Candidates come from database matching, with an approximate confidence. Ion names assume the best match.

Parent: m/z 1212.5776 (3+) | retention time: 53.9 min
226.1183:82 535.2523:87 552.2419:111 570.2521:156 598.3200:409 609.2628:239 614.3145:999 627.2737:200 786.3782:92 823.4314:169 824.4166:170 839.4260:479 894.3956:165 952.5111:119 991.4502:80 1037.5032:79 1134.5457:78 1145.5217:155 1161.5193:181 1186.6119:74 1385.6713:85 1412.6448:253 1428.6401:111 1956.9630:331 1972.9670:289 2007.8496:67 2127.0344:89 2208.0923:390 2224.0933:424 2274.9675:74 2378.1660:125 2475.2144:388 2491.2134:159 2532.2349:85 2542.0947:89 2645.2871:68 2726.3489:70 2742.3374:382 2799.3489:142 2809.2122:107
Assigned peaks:
* 614.3145 = y5
* 839.4260 = y7 +PQ
* 952.5111 = y8 +L
* 1186.6119 = y10 +SF
* 1972.9670 = y18
* 2127.0344 = y20 +PG
* 2224.0933 = y21 +P
* 2378.1660 = y23 +PG
* 2475.2144 = y24 +P
* 2532.2349 = y25 +G
* 2645.2871 = y26 +P[+15.9949]
* 2742.3374 = y27 +P
* 2799.3489 = y28 +G
* 570.2521 = b7
* 627.2737 = b8 +G
* 894.3956 = b11 +PP[+15.9949]G
* 991.4502 = b12 +P
* 1161.5193 = b14 +P[+15.9949]G
* 1412.6448 = b17 +PPG
* 552.2419 = b7-H2O
* 609.2628 = b8-H2O
* 226.1183 = PQ internal
* 535.2523 = PP[+15.9949]GPP[+15.9949]G internal
Match: TGDAGPAGPP[+15.9949]GPP[+15.9949]GPPGPPGPPSGGYDLSFLPQPP[+15.9949]QEK, less likely, 10% / TGDAGPAGPP[+15.9949]GPP[+15.9949]GPPGPPGPPSGGYDLSFLPQP[+15.9949]PQEK, less likely, 10% / TGDAGPAGPP[+15.9949]GPP[+15.9949]GPPGPPGPPSGGYDLSFLP[+15.9949]QPPQEK, less likely, 10%
Neutral mass: 3634.711 Da

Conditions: Proteins were subjected to digestion with trypsin. Instrument: Orbitrap Exploris 480.